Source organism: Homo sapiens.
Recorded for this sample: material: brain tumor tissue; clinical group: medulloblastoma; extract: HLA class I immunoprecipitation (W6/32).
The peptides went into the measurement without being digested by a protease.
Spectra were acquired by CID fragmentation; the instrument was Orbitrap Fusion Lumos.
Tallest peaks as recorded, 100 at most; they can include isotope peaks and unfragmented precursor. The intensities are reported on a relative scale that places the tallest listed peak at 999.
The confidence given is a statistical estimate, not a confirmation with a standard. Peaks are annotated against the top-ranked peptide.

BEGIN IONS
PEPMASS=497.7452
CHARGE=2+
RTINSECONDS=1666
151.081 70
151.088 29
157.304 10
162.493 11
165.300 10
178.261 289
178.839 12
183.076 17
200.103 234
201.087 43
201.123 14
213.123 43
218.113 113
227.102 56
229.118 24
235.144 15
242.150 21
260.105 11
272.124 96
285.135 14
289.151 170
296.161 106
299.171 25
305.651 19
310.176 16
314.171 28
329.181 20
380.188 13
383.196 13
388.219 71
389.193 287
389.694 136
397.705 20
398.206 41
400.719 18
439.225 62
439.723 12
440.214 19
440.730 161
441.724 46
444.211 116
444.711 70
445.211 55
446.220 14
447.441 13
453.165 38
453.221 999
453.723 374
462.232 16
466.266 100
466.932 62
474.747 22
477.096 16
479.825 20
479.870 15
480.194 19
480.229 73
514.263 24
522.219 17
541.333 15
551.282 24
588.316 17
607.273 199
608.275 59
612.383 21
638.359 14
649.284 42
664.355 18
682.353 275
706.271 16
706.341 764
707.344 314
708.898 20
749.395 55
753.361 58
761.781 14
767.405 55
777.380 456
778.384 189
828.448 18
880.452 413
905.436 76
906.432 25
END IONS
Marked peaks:
  218.113 y2 +QA
  289.151 y3 +A
  388.219 y4 +V
  551.282 y5 +Y
  329.181 b3 +KEA
  444.211 b4 +D
  607.273 b5 +Y
  706.341 b6 +V
  777.380 b7 +A
  389.193 b7^2
  905.436 b8 +Q
  453.221 b8^2
  200.103 y2-H2O
  201.087 y2-NH3
  272.124 y3-NH3
  649.284 y6-NH3
  380.188 b7-H2O^2
  299.171 VAQ internal
  462.232 YVAQ internal
  389.694 b7^2 13C
  445.211 b4 13C
  453.723 b8^2 13C
  608.275 b5 13C
  707.344 b6 13C
  778.384 b7 13C
  906.432 b8 13C
Possible sequences: {"KEADYVAQA": "almost certain"}
Theoretical neutral mass: 993.4767 Da
Error: -0.9 ppm
Matched intensity: 64%
Backbone bonds with an ion: 6 of 8
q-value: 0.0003
Protein: Heme-binding protein 1 (HEBP1, Q9NRV9)
Residues: 140-148
Order not fixed by the main ion series: K1-A3